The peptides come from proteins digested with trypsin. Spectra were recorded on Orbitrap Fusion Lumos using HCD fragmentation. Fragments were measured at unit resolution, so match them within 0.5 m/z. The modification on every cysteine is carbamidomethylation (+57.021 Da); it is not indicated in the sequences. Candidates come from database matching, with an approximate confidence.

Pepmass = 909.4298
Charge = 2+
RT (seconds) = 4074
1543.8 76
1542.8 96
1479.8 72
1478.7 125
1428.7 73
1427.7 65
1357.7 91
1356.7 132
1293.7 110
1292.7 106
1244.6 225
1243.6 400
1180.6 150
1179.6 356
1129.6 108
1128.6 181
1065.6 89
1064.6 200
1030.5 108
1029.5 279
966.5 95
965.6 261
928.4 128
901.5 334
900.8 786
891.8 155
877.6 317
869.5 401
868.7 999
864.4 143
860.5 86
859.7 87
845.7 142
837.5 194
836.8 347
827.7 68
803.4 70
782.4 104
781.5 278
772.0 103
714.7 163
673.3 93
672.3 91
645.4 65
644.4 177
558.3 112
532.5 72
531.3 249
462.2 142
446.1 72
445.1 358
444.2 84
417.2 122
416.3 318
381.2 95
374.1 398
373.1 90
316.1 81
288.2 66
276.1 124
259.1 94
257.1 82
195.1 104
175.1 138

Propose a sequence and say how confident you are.
QM[Oxidation]DAIDVTM[Oxidation]HLDQLR, very strong

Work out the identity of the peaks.
mz,ion
175.1,y1
259.1,b2-NH3
276.1,b2
288.2,y2
373.1,b3-H2O
374.1,b3-NH3
416.3,y3
417.2,y3+i
444.2,b4-H2O
445.1,b4-NH3
446.1,b4-NH3+i
462.2,b4
531.3,y4
558.3,b5-NH3
644.4,y5
645.4,y5+i
672.3,b6-H2O
673.3,b6-NH3
714.7,y12^2
772.0,y13^2
781.5,y6
782.4,y6+i
845.7,y14^2
900.8,precursor-H2O^2
928.4,y7
1029.5,y8
1030.5,y8+i
1128.6,y9
1129.6,y9+i
1243.6,y10
1244.6,y10+i
1356.7,y11
1357.7,y11+i
1427.7,y12
1542.8,y13
1543.8,y13+i

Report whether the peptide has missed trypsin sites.
There are none.

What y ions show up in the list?
y1, y2, y3, y4, y5, y6, y7, y8, y9, y10, y11, y12, y13 and y14.